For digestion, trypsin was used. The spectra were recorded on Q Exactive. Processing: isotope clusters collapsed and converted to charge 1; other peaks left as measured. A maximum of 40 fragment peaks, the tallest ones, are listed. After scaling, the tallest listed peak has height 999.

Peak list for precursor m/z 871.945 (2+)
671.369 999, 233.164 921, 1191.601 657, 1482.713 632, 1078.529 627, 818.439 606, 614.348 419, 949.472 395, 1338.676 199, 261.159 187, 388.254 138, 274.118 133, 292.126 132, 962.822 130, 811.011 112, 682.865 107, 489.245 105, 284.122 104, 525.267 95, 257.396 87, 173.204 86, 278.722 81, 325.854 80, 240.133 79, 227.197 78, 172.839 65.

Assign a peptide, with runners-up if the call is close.
  FIGSFLEMFGPEGALK 99%

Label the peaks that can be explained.
y7 (671.369), a2 (233.164), y11 (1191.601), y14 (1482.713), y10 (1078.529), y8 (818.439), y6 (614.348), y9 (949.472), y12 (1338.676), b2 (261.159), y4 (388.254), int(GSF-H2O) (274.118), int(GSF) (292.126), int(GPE) (284.122)

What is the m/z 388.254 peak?
m/z 388.254: y4, the last 4 residues (GALK), charge 1+.